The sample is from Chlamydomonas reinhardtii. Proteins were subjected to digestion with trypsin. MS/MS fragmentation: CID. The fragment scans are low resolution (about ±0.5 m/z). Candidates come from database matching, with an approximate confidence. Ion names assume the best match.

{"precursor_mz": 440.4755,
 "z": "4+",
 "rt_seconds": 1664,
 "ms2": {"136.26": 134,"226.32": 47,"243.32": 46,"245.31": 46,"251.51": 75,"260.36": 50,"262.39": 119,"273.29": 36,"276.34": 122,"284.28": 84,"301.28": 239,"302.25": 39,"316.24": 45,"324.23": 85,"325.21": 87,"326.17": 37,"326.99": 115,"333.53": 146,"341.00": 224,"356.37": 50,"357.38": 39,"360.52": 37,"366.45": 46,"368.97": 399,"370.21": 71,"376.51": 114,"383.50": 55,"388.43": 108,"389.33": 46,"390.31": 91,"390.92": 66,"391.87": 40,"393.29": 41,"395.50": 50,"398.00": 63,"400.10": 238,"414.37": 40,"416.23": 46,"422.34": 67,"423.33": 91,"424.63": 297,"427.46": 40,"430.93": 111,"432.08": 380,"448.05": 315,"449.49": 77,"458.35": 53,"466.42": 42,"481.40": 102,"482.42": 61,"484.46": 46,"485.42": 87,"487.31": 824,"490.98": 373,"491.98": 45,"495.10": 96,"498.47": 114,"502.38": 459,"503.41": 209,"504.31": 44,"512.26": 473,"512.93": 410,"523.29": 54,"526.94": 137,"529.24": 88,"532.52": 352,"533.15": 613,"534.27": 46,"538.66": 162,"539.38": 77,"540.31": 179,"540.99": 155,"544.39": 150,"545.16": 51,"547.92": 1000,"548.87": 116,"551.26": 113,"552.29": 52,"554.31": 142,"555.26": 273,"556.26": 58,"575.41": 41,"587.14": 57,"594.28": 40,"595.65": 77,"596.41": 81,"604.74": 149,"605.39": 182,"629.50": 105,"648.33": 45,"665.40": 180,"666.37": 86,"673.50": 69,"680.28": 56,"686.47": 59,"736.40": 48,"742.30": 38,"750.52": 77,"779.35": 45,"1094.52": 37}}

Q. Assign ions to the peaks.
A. Imm-Y (136.26), y2 (260.36), b4++ (276.34), b2 (301.28), y5++ (333.53), b5++ (341.00), y6++ (368.97), y3 (388.43), b6++ (390.31), b3 (414.37), b7++ (448.05), y4-NH3 (485.42), y12+++ (487.31), y8++ (490.98), y4 (502.38), y4 13C (503.41), b8++ (512.26), b13+++ or b9-H2O++ (538.66), y9++ (540.31), b9++ (547.92), b4 (551.26), b4 13C (552.29), y10++ (604.74), b10++ (629.50), y5 (665.40), y5 13C (666.37), y11++ (673.50), b5 (680.28), b11++ (686.47), y6 (736.40), b12++ (750.52), b6 (779.35), b9 (1094.52)

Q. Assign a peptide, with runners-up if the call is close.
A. YHLHEVDEAYNKIK
ID confidence: confident, 99%
Alternatives: -